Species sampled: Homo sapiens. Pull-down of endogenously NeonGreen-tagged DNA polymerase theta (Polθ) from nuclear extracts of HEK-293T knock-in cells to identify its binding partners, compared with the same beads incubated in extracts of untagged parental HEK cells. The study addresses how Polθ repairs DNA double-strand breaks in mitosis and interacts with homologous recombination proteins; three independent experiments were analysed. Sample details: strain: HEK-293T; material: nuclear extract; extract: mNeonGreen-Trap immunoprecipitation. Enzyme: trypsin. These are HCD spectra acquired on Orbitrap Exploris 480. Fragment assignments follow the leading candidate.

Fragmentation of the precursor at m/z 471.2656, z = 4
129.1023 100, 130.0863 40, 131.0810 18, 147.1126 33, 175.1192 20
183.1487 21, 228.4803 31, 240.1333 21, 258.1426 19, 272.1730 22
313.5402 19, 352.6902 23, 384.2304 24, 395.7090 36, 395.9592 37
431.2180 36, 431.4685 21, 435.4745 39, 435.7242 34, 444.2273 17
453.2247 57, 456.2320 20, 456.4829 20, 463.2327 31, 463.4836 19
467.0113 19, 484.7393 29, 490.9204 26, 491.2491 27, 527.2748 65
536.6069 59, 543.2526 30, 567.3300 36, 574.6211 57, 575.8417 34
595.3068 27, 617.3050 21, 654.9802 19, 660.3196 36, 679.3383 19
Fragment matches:
175.1192 → y1 +R
313.5402 → y8^3+
575.8417 → y10^2+ +PD
384.2304 → y10^3+
595.3068 → b5
567.3300 → y10-17^2+
431.2180 → b4-17
467.0113 → precursor-17^4+
Call: RHPGFHPDLLRRPGAR
Probability: 90%
Competing matches: none
Mods: none
Precursor mass error: -0.7 ppm
Explained intensity: 17%
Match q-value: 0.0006
Protein match: Krueppel-like factor 16 (KLF16, Q9BXK1)
Residues: 208-223
Species: Homo sapiens
Observed mass: 1881.033 Da